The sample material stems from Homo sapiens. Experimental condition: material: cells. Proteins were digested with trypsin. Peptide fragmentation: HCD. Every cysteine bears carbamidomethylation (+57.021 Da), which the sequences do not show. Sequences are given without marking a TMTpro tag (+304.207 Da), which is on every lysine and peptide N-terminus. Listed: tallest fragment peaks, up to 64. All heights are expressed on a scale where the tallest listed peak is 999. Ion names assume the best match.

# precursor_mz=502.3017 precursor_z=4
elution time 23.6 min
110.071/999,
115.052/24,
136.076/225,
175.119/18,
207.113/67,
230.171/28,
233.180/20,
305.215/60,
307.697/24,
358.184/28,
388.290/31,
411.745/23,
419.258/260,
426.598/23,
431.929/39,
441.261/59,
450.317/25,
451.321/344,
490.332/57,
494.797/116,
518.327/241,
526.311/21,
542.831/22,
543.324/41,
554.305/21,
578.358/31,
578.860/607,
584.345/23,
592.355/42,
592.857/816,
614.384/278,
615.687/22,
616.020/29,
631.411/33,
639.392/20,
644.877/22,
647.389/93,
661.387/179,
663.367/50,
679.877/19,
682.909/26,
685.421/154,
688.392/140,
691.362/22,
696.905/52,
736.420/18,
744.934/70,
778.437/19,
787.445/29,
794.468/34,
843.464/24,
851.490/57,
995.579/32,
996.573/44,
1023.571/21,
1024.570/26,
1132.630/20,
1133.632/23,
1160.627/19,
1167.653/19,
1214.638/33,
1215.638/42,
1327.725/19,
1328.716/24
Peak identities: {"110.071": "imm. H", "136.076": "imm. Y", "305.215": "cleaved tag", "307.697": "y2 2+", "358.184": "SNR internal", "411.745": "y4 2+", "419.258": "b1", "441.261": "b9 3+", "451.321": "y1", "490.332": "a2", "494.797": "b6 2+", "518.327": "b2", "543.324": "b7 2+", "584.345": "b8-NH3 2+", "592.857": "b8 2+", "614.384": "y2", "631.411": "b3", "644.877": "y8 2+", "661.387": "b9 2+", "679.877": "y9-NH3 2+", "685.421": "y3", "688.392": "y9 2+", "696.905": "b10 2+", "736.420": "y10-NH3 2+", "744.934": "y10 2+", "778.437": "b11 2+", "794.468": "y11 2+"}
Call: NVLSNRPVHAYK
Estimated probability: 99%
Other candidates: none
Modifications: only the fixed ones
Monoisotopic mass: 2005.1718 Da
Precursor error: +2.9 ppm
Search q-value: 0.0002
Precursor neutral mass: 2005.178 Da
Stretches of unproven order: N5-R6